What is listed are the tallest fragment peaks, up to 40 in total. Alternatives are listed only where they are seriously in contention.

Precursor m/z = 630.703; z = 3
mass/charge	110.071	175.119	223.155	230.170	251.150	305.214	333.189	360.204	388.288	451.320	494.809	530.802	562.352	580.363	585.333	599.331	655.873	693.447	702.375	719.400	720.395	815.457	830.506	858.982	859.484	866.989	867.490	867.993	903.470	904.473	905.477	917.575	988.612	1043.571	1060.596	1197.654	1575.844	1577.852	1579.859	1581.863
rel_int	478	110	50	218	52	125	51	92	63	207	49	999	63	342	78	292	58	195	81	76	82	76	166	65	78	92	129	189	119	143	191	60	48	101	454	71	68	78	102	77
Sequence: [+304.2071]-REELLDHLEK[+304.2071] (prob. 99%)
PTMs: a TMTpro tag on the N-terminus and a TMTpro tag on K10
Formula: C71[13C]14H142N18[15N]4O25
Intensity explained: 67%
Backbone bonds with an ion: 5 of 9
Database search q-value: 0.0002
Protein match: Tropomodulin-1 (TMOD1, P28289)
Residues: 64-73
Protein's organism: Homo sapiens
Fragment matches:
mz,ion
451.320,y1
580.363,y2
693.447,y3
830.506,y4
719.400,b3
360.204,b3(2+)
1060.596,b6
530.802,b6(2+)
1197.654,b7
599.331,b7(2+)
655.873,b8(2+)
720.395,b9(2+)
562.352,y2-H2O
702.375,b3-NH3
815.457,b4-NH3
1043.571,b6-NH3
223.155,int HL-CO
251.150,int HL
110.071,imm. H
305.214,whole tag

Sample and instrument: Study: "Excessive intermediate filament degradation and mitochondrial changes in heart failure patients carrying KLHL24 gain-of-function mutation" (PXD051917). Species sampled: Homo sapiens. Peptides were produced with trypsin as the protease. Precursors were fragmented using HCD; instrument: Orbitrap Exploris 480.